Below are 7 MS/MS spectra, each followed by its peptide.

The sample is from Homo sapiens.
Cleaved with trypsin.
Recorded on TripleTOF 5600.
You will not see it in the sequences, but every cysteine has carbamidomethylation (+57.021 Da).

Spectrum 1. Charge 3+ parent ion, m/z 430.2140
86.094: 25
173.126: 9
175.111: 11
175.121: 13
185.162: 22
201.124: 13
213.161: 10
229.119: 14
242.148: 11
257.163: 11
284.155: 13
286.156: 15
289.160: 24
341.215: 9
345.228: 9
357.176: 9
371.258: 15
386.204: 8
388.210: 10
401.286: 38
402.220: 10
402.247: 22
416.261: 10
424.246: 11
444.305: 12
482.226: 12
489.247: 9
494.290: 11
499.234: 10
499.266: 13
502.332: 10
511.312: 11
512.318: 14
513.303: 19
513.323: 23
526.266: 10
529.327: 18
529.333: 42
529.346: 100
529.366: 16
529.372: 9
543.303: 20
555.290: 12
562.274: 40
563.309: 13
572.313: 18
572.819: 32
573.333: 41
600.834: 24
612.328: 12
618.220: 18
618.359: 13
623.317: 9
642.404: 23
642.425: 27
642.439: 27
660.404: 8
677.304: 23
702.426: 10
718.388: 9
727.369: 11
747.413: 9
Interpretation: SPVSQLDCLNR
Conf.: 99%
Modifications: only the fixed ones; Intensity explained: 18%; Residues the ladder does not order: S1-V3, S4-L6
Ions assigned:
86.094: 25 "imm(L/I)"
173.126: 9 "n/a"
175.111: 11 "n/a"
175.121: 13 "y1+"
185.162: 22 "n/a"
201.124: 13 "n/a"
213.161: 10 "n/a"
229.119: 14 "n/a"
242.148: 11 "n/a"
257.163: 11 "n/a"
284.155: 13 "b3+"
286.156: 15 "n/a"
289.160: 24 "y2+"
341.215: 9 "n/a"
345.228: 9 "n/a"
357.176: 9 "n/a"
371.258: 15 "n/a"
386.204: 8 "n/a"
388.210: 10 "n/a"
401.286: 38 "n/a"
402.220: 10 "n/a"
402.247: 22 "y3+"
416.261: 10 "n/a"
424.246: 11 "n/a"
444.305: 12 "n/a"
482.226: 12 "b5-NH3+"
489.247: 9 "n/a"
494.290: 11 "n/a"
499.234: 10 "n/a"
499.266: 13 "n/a"
502.332: 10 "n/a"
511.312: 11 "n/a"
512.318: 14 "n/a"
513.303: 19 "n/a"
513.323: 23 "n/a"
526.266: 10 "n/a"
529.327: 18 "n/a"
529.333: 42 "n/a"
529.346: 100 "n/a"
529.366: 16 "n/a"
529.372: 9 "n/a"
543.303: 20 "n/a"
555.290: 12 "n/a"
562.274: 40 "y4+"
563.309: 13 "n/a"
572.313: 18 "n/a"
572.819: 32 "n/a"
573.333: 41 "n/a"
600.834: 24 "n/a"
612.328: 12 "b6+"
618.220: 18 "n/a"
618.359: 13 "n/a"
623.317: 9 "n/a"
642.404: 23 "n/a"
642.425: 27 "n/a"
642.439: 27 "n/a"
660.404: 8 "n/a"
677.304: 23 "y5+"
702.426: 10 "n/a"
718.388: 9 "n/a"
727.369: 11 "b7+"
747.413: 9 "n/a"

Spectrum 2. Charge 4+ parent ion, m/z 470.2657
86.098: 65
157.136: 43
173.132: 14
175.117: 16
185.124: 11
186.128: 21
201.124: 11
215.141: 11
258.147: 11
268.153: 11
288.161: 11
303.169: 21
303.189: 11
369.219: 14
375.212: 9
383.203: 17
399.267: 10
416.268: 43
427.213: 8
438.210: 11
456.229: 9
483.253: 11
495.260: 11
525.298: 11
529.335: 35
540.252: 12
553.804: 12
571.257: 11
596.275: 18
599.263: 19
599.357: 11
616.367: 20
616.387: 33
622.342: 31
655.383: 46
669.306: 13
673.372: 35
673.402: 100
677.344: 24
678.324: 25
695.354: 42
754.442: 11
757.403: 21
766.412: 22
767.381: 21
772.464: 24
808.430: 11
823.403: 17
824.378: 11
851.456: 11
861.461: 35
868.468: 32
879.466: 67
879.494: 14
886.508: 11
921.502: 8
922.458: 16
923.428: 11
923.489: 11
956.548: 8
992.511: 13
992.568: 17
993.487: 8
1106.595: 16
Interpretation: ALVSHNGSLINVGSLLQR
Conf.: 90%
Modifications: none; Intensity explained: 46%; Residues the ladder does not order: A1-N6, G7-L9, S14-L15, L16-Q17
Ions assigned:
86.098: 65 "imm(L/I)"
157.136: 43 "a2+"
173.132: 14 "n/a"
175.117: 16 "y1+"
185.124: 11 "n/a"
186.128: 21 "n/a"
201.124: 11 "int. SL"
215.141: 11 "n/a"
258.147: 11 "int. GSL"
268.153: 11 "n/a"
288.161: 11 "n/a"
303.169: 21 "n/a"
303.189: 11 "n/a"
369.219: 14 "n/a"
375.212: 9 "n/a"
383.203: 17 "n/a"
399.267: 10 "n/a"
416.268: 43 "y3+"
427.213: 8 "n/a"
438.210: 11 "int. VSHN"
456.229: 9 "n/a"
483.253: 11 "n/a"
495.260: 11 "n/a"
525.298: 11 "n/a"
529.335: 35 "n/a"
540.252: 12 "n/a"
553.804: 12 "b11++"
571.257: 11 "n/a"
596.275: 18 "n/a"
599.263: 19 "n/a"
599.357: 11 "y5-NH3+"
616.367: 20 "n/a"
616.387: 33 "y5+"
622.342: 31 "b6+"
655.383: 46 "y6-H2O+"
669.306: 13 "n/a"
673.372: 35 "n/a"
673.402: 100 "y6+"
677.344: 24 "n/a"
678.324: 25 "n/a"
695.354: 42 "n/a"
754.442: 11 "n/a"
757.403: 21 "n/a"
766.412: 22 "n/a"
767.381: 21 "n/a"
772.464: 24 "y7+"
808.430: 11 "n/a"
823.403: 17 "n/a"
824.378: 11 "n/a"
851.456: 11 "n/a"
861.461: 35 "b9-H2O+"
868.468: 32 "n/a"
879.466: 67 "b9+"
879.494: 14 "n/a"
886.508: 11 "y8+"
921.502: 8 "n/a"
922.458: 16 "n/a"
923.428: 11 "n/a"
923.489: 11 "n/a"
956.548: 8 "n/a"
992.511: 13 "n/a"
992.568: 17 "b10+"
993.487: 8 "n/a"
1106.595: 16 "b11+"

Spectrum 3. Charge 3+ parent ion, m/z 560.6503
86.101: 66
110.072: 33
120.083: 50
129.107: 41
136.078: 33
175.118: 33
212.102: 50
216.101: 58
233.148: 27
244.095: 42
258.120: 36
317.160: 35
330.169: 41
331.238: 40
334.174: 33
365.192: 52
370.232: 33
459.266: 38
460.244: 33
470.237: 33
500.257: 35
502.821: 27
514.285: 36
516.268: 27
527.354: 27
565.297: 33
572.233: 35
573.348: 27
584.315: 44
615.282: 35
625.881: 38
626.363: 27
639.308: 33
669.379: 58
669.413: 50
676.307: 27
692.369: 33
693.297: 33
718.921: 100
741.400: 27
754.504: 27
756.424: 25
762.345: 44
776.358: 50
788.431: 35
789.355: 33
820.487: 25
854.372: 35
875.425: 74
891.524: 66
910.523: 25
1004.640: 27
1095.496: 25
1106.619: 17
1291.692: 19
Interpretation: NEVSFVIHNLPVLAK
Conf.: 99%
Modifications: none; Intensity explained: 28%; Residues the ladder does not order: N1-E2, F5-V6, N9-L10, P11-V12, L13-K15
Ions assigned:
86.101: 66 "n/a"
110.072: 33 "imm(H)"
120.083: 50 "imm(F)"
129.107: 41 "n/a"
136.078: 33 "n/a"
175.118: 33 "n/a"
212.102: 50 "n/a"
216.101: 58 "a2+"
233.148: 27 "n/a"
244.095: 42 "b2+"
258.120: 36 "n/a"
317.160: 35 "n/a"
330.169: 41 "n/a"
331.238: 40 "y3+"
334.174: 33 "n/a"
365.192: 52 "n/a"
370.232: 33 "n/a"
459.266: 38 "n/a"
460.244: 33 "n/a"
470.237: 33 "n/a"
500.257: 35 "n/a"
502.821: 27 "y9++"
514.285: 36 "n/a"
516.268: 27 "n/a"
527.354: 27 "y5+"
565.297: 33 "n/a"
572.233: 35 "n/a"
573.348: 27 "n/a"
584.315: 44 "n/a"
615.282: 35 "n/a"
625.881: 38 "y11++"
626.363: 27 "n/a"
639.308: 33 "n/a"
669.379: 58 "n/a"
669.413: 50 "y12++"
676.307: 27 "n/a"
692.369: 33 "n/a"
693.297: 33 "n/a"
718.921: 100 "y13++"
741.400: 27 "n/a"
754.504: 27 "y7+"
756.424: 25 "n/a"
762.345: 44 "n/a"
776.358: 50 "n/a"
788.431: 35 "n/a"
789.355: 33 "n/a"
820.487: 25 "n/a"
854.372: 35 "n/a"
875.425: 74 "n/a"
891.524: 66 "y8+"
910.523: 25 "n/a"
1004.640: 27 "y9+"
1095.496: 25 "n/a"
1106.619: 17 "n/a"
1291.692: 19 "n/a"

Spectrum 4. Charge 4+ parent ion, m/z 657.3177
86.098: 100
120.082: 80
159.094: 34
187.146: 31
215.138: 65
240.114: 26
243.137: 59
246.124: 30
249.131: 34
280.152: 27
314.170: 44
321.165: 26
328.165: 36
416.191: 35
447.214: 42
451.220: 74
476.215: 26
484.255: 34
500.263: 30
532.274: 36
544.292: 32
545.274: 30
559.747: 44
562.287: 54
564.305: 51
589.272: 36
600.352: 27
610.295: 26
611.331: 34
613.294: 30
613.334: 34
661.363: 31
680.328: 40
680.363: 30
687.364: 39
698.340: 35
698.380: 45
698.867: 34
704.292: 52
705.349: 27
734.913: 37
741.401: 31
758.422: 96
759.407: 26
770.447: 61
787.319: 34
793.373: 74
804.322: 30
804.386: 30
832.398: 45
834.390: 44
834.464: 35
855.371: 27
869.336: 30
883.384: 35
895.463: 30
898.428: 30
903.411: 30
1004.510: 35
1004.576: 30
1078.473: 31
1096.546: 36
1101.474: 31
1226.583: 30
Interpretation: LEAPFTQDDTLGLENSHPVWTQK
Conf.: 90%
Modifications: none; Intensity explained: 35%; Residues the ladder does not order: L1-E2, P4-L11, G12-L13, N15-S16, W20-K23
Ions assigned:
86.098: 100 "imm(L/I)"
120.082: 80 "imm(F)"
159.094: 34 "imm(W)"
187.146: 31 "n/a"
215.138: 65 "a2+"
240.114: 26 "n/a"
243.137: 59 "b2+"
246.124: 30 "n/a"
249.131: 34 "n/a"
280.152: 27 "n/a"
314.170: 44 "b3+"
321.165: 26 "n/a"
328.165: 36 "n/a"
416.191: 35 "int. WTQ"
447.214: 42 "n/a"
451.220: 74 "n/a"
476.215: 26 "n/a"
484.255: 34 "int. PVWT"
500.263: 30 "n/a"
532.274: 36 "n/a"
544.292: 32 "y4-H2O+"
545.274: 30 "y4-NH3+"
559.747: 44 "n/a"
562.287: 54 "y4+"
564.305: 51 "n/a"
589.272: 36 "n/a"
600.352: 27 "n/a"
610.295: 26 "n/a"
611.331: 34 "n/a"
613.294: 30 "y10++"
613.334: 34 "n/a"
661.363: 31 "y5+"
680.328: 40 "n/a"
680.363: 30 "n/a"
687.364: 39 "n/a"
698.340: 35 "y12++"
698.380: 45 "n/a"
698.867: 34 "n/a"
704.292: 52 "n/a"
705.349: 27 "n/a"
734.913: 37 "n/a"
741.401: 31 "y6-NH3+"
758.422: 96 "y6+"
759.407: 26 "n/a"
770.447: 61 "n/a"
787.319: 34 "n/a"
793.373: 74 "n/a"
804.322: 30 "n/a"
804.386: 30 "n/a"
832.398: 45 "n/a"
834.390: 44 "n/a"
834.464: 35 "n/a"
855.371: 27 "n/a"
869.336: 30 "n/a"
883.384: 35 "n/a"
895.463: 30 "y7+"
898.428: 30 "n/a"
903.411: 30 "n/a"
1004.510: 35 "n/a"
1004.576: 30 "n/a"
1078.473: 31 "n/a"
1096.546: 36 "y9+"
1101.474: 31 "b10-NH3+"
1226.583: 30 "n/a"

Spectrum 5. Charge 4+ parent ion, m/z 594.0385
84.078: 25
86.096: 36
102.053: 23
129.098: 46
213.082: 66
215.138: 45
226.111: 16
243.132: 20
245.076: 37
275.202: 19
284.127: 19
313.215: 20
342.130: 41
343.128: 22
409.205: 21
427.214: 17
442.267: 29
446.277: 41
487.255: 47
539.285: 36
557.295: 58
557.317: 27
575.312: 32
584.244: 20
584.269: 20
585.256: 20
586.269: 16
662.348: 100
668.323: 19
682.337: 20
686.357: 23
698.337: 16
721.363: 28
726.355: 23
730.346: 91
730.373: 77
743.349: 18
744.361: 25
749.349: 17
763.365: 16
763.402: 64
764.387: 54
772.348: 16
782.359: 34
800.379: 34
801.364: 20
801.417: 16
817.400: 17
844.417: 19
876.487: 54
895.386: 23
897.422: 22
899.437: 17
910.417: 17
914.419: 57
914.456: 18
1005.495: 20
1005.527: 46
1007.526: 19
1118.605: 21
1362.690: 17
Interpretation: KAIEDEGGNPDEIEITSEGNKK
Conf.: 99%
Modifications: none; Intensity explained: 54%; Residues the ladder does not order: K1-E4, D11-E12, G19-N20
Ions assigned:
84.078: 25 "n/a"
86.096: 36 "imm(L/I)"
102.053: 23 "n/a"
129.098: 46 "n/a"
213.082: 66 "n/a"
215.138: 45 "int. IT"
226.111: 16 "n/a"
243.132: 20 "n/a"
245.076: 37 "int. ED"
275.202: 19 "y2+"
284.127: 19 "n/a"
313.215: 20 "n/a"
342.130: 41 "int. PDE"
343.128: 22 "n/a"
409.205: 21 "n/a"
427.214: 17 "n/a"
442.267: 29 "b4+"
446.277: 41 "y4+"
487.255: 47 "y13+++"
539.285: 36 "b5-H2O+"
557.295: 58 "b5+"
557.317: 27 "n/a"
575.312: 32 "y5+"
584.244: 20 "n/a"
584.269: 20 "n/a"
585.256: 20 "n/a"
586.269: 16 "n/a"
662.348: 100 "y6+"
668.323: 19 "b6-H2O+"
682.337: 20 "n/a"
686.357: 23 "n/a"
698.337: 16 "n/a"
721.363: 28 "y13-H2O++"
726.355: 23 "n/a"
730.346: 91 "n/a"
730.373: 77 "y13++"
743.349: 18 "b7+"
744.361: 25 "n/a"
749.349: 17 "b14++"
763.365: 16 "n/a"
763.402: 64 "y7+"
764.387: 54 "n/a"
772.348: 16 "n/a"
782.359: 34 "b8-H2O+"
800.379: 34 "b8+"
801.364: 20 "n/a"
801.417: 16 "n/a"
817.400: 17 "n/a"
844.417: 19 "y16++"
876.487: 54 "y8+"
895.386: 23 "n/a"
897.422: 22 "n/a"
899.437: 17 "n/a"
910.417: 17 "n/a"
914.419: 57 "b9+"
914.456: 18 "n/a"
1005.495: 20 "n/a"
1005.527: 46 "y9+"
1007.526: 19 "n/a"
1118.605: 21 "y10+"
1362.690: 17 "y12+"

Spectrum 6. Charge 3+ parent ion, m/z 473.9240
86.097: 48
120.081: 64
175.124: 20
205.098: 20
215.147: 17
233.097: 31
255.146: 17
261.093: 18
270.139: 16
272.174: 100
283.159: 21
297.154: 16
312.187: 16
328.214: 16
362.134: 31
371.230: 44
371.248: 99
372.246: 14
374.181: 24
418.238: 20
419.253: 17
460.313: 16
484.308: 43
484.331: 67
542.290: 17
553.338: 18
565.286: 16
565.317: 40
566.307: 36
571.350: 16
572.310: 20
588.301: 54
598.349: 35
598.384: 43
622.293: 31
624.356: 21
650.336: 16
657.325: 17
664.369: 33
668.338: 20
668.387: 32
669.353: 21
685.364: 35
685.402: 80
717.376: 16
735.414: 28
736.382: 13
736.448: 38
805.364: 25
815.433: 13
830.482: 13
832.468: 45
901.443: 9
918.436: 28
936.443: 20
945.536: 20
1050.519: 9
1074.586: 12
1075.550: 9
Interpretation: ITMELFSNIVPR
Conf.: 98%
Modifications: none; Intensity explained: 35%; Residues the ladder does not order: I1-M3, S7-N8, I9-V10, P11-R12
Ions assigned:
86.097: 48 "imm(L/I)"
120.081: 64 "imm(F)"
175.124: 20 "n/a"
205.098: 20 "n/a"
215.147: 17 "n/a"
233.097: 31 "n/a"
255.146: 17 "y2-NH3+"
261.093: 18 "n/a"
270.139: 16 "n/a"
272.174: 100 "y2+"
283.159: 21 "n/a"
297.154: 16 "n/a"
312.187: 16 "n/a"
328.214: 16 "n/a"
362.134: 31 "n/a"
371.230: 44 "n/a"
371.248: 99 "n/a"
372.246: 14 "n/a"
374.181: 24 "n/a"
418.238: 20 "n/a"
419.253: 17 "n/a"
460.313: 16 "n/a"
484.308: 43 "n/a"
484.331: 67 "y4+"
542.290: 17 "n/a"
553.338: 18 "n/a"
565.286: 16 "n/a"
565.317: 40 "n/a"
566.307: 36 "n/a"
571.350: 16 "n/a"
572.310: 20 "n/a"
588.301: 54 "b5+"
598.349: 35 "n/a"
598.384: 43 "n/a"
622.293: 31 "n/a"
624.356: 21 "n/a"
650.336: 16 "n/a"
657.325: 17 "n/a"
664.369: 33 "n/a"
668.338: 20 "n/a"
668.387: 32 "n/a"
669.353: 21 "n/a"
685.364: 35 "n/a"
685.402: 80 "y6+"
717.376: 16 "b6-H2O+"
735.414: 28 "n/a"
736.382: 13 "n/a"
736.448: 38 "n/a"
805.364: 25 "n/a"
815.433: 13 "y7-NH3+"
830.482: 13 "n/a"
832.468: 45 "y7+"
901.443: 9 "n/a"
918.436: 28 "b8-H2O+"
936.443: 20 "b8+"
945.536: 20 "y8+"
1050.519: 9 "n/a"
1074.586: 12 "y9+"
1075.550: 9 "n/a"

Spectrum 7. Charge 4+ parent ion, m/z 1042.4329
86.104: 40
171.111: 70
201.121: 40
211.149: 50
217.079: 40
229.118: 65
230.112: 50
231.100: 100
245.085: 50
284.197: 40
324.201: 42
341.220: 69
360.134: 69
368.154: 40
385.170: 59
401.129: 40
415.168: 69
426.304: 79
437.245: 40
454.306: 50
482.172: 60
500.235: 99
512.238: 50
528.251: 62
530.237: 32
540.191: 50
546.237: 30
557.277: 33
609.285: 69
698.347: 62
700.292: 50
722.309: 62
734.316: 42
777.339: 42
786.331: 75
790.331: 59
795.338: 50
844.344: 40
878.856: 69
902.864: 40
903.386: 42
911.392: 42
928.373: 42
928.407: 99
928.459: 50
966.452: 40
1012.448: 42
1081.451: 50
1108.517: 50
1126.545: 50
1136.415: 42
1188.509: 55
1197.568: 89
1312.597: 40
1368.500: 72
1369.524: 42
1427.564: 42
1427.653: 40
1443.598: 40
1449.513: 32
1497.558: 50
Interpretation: LGLGIDEDDPTADDTSAAVTEEM(+15.99)PPLEGDDDTSRMEEVD
Conf.: 85%
Modifications: oxidation on M23; Intensity explained: 25%; Residues the ladder does not order: L1-G2, D6-T11, D14-M23, P24-L26, G28-D30, D31-D39
Ions assigned:
86.104: 40 "n/a"
171.111: 70 "b2+"
201.121: 40 "n/a"
211.149: 50 "n/a"
217.079: 40 "n/a"
229.118: 65 "n/a"
230.112: 50 "n/a"
231.100: 100 "n/a"
245.085: 50 "n/a"
284.197: 40 "b3+"
324.201: 42 "n/a"
341.220: 69 "b4+"
360.134: 69 "n/a"
368.154: 40 "n/a"
385.170: 59 "int. DPTA"
401.129: 40 "n/a"
415.168: 69 "n/a"
426.304: 79 "n/a"
437.245: 40 "n/a"
454.306: 50 "b5+"
482.172: 60 "n/a"
500.235: 99 "n/a"
512.238: 50 "int. PLEGD"
528.251: 62 "n/a"
530.237: 32 "n/a"
540.191: 50 "n/a"
546.237: 30 "int. RMEE"
557.277: 33 "n/a"
609.285: 69 "n/a"
698.347: 62 "n/a"
700.292: 50 "n/a"
722.309: 62 "n/a"
734.316: 42 "n/a"
777.339: 42 "n/a"
786.331: 75 "n/a"
790.331: 59 "n/a"
795.338: 50 "n/a"
844.344: 40 "n/a"
878.856: 69 "n/a"
902.864: 40 "y16++"
903.386: 42 "n/a"
911.392: 42 "n/a"
928.373: 42 "n/a"
928.407: 99 "n/a"
928.459: 50 "n/a"
966.452: 40 "n/a"
1012.448: 42 "n/a"
1081.451: 50 "y9+"
1108.517: 50 "b11-H2O+"
1126.545: 50 "b11+"
1136.415: 42 "n/a"
1188.509: 55 "n/a"
1197.568: 89 "b12+"
1312.597: 40 "b13+"
1368.500: 72 "y12+"
1369.524: 42 "n/a"
1427.564: 42 "n/a"
1427.653: 40 "n/a"
1443.598: 40 "n/a"
1449.513: 32 "n/a"
1497.558: 50 "y13+"